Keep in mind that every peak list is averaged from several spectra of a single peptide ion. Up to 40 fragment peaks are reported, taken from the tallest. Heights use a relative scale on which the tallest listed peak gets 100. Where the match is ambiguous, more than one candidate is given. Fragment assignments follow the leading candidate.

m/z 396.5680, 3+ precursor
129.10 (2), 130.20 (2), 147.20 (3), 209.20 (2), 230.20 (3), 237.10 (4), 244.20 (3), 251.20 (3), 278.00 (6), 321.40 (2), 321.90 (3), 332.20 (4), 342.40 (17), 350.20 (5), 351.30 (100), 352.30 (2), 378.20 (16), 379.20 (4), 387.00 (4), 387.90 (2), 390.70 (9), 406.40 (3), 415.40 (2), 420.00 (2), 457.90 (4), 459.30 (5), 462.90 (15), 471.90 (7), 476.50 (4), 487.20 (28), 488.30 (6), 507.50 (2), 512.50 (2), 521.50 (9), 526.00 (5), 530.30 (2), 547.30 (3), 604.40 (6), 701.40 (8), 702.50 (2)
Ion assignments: 147.20 [y1+]; 237.10 [b2+]; 244.20 [b4++]; 321.40 [b6++]; 332.20 [b3-H2O+]; 342.40 [y7-H2O++]; 350.20 [b3+]; 351.30 [y7++]; 390.70 [precursor-H2O+++]; 415.40 [b8++]; 459.30 [a4+]; 462.90 [b9-H2O++]; 471.90 [b9++]; 476.50 [y9++]; 487.20 [b4+]; 488.30 [b4+ iso1]; 521.50 [b10++]; 526.00 [y10++]; 547.30 [y5+]; 604.40 [y6+]; 701.40 [y7+]; 702.50 [y7+ iso1]
Plausible peptides:
1. HVIHPGTSIVK	50%
2. HVIHPGTSLVK	50%

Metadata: Sample origin: Schizosaccharomyces pombe. Ions fragmented via CID. Expect fragment mass errors of up to 0.5 m/z.